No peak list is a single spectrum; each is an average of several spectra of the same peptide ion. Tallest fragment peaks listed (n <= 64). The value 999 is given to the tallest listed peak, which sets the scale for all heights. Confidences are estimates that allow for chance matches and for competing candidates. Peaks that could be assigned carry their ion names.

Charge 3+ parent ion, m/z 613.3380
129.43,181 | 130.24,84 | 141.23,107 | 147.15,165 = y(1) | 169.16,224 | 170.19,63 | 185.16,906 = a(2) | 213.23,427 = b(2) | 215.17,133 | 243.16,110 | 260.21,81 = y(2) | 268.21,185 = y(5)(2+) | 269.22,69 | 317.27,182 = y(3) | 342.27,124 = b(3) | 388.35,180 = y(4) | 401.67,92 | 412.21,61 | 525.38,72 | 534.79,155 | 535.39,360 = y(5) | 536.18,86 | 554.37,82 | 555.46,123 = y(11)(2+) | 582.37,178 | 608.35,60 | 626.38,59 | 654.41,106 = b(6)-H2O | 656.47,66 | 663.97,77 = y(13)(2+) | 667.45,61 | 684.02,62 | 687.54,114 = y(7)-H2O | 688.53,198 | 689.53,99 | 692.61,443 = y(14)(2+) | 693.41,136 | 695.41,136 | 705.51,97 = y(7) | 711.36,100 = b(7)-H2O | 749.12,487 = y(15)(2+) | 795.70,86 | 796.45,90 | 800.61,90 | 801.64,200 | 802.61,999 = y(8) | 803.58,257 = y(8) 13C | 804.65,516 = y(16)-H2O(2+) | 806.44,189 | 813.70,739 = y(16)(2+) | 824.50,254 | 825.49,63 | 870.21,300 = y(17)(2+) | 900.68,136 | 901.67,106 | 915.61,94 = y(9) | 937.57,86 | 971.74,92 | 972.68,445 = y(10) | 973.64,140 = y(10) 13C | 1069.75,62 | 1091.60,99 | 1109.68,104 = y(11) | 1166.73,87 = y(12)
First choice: VLELGC(cam)GHGLPGIFAGLK - confident
Cleavages seen: 16 of 17

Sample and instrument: Biological source: Zea mays. Fragmentation was carried out by HCD. Fragment tolerance: 0.5 m/z.